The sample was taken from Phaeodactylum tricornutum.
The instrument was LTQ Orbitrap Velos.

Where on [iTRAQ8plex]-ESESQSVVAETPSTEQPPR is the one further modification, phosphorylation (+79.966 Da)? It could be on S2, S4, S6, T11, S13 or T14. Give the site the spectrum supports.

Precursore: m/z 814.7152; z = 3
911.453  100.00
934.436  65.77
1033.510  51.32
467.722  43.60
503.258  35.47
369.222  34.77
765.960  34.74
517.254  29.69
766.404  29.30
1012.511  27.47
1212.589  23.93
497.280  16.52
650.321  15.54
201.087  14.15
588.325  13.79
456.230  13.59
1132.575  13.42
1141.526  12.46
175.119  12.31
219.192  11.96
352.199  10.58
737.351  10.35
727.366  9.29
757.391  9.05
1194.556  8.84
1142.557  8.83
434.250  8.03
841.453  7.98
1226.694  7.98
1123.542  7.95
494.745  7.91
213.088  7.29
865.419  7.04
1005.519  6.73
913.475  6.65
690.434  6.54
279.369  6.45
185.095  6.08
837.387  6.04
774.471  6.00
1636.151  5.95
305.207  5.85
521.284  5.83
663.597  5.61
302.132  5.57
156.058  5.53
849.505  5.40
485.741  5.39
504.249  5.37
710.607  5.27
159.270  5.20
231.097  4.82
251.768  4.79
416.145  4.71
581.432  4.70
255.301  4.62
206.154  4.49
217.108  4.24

Position of the modification: S6. Written out: [iTRAQ8plex]-ESESQS[Phospho]VVAETPSTEQPPR. Judged by b4 at 737.351 and b5 at 865.419, the fit is to S6 and not to S4. The observation of b3 at 650.321, b4 at 737.351 and b5 at 865.419 is consistent with S6 and inconsistent with S2. ion(s): y9 at 1012.511, y10 at 1141.526 and y11 at 1212.589 | fits: S6 | does not fit: T11.

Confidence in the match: 0.98
Fragment assignments:
911.45,y8
934.44,b6-H3PO4
1033.51,b7-H3PO4
503.26,b2-H2O
369.22,y3
1012.51,y9
1212.59,y11
497.28,y4
650.32,b3
201.09,internal AE
456.23,y8^2+
1132.58,b8-H3PO4
1141.53,y10
175.12,y1
352.20,y3-NH3
737.35,b4
727.37,y6
1194.56,y11-H2O
434.25,b1
1123.54,y10-H2O
213.09,internal ET-H2O
865.42,b5
185.10,internal PS
305.21,tag ion
521.28,b2
302.13,internal AET
231.10,internal ET